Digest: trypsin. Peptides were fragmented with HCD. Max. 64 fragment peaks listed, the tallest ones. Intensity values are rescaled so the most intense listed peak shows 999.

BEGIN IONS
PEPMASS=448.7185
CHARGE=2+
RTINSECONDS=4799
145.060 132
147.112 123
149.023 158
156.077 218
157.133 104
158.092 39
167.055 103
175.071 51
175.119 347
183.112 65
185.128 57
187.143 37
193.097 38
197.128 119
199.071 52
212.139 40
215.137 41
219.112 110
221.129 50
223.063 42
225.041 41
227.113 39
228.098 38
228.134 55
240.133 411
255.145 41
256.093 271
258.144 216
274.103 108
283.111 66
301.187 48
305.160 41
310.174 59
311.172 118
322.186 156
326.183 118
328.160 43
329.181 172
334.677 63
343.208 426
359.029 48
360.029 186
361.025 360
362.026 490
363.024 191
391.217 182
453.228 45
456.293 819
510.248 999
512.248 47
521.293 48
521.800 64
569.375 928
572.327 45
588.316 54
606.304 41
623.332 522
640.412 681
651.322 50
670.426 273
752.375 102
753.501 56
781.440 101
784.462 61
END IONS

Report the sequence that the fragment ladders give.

Charge 2+ and m/z 448.7185 put the neutral mass of the precursor at 895.422 Da.

The y ladder begins at 19.018 (water plus a proton) and is read from the C-terminus:
y1 175.119: +156.101 = R
y2 322.186: +147.067 = F
y3 453.228: +131.042 = M
y4 510.248: +57.020 = G
y5 623.332: +113.084 = L/I
y6 752.375: +129.043 = E
Last y -> MH+ (whole peptide): 144.05 = tentatively G + S, order unknown

Stepping through the b ions from the N-terminus, beginning from a proton (1.007):
b2 145.060: +144.053 = tentatively G + S, order unknown
b3 274.103: +129.043 = E

From these steps alone: {144.053}ELGMFR. L is written for L/I.

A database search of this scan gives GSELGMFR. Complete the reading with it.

GS accounts for the 144.053 gap (calc. 144.053).
The whole peptide comes to 895.422 Da, against 895.422 measured.

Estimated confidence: 99%
Peak labels: b2 = 145.060 | y1-NH3 = 158.092 | y1 = 175.119 | b3-H2O = 256.093 | b3 = 274.103 | y2-NH3 = 305.160 | y2 = 322.186 | y3 = 453.228 | y4 = 510.248 | y5-NH3 = 606.304 | y5 = 623.332 | y6 = 752.375
Probably mixed in: LNTLALPR, 2+, precursor 449.28. Ions: b2 = 228.134 | b3 = 329.181 | y4 = 456.293 | y5 = 569.375 | y6 = 670.426 | y7 = 784.462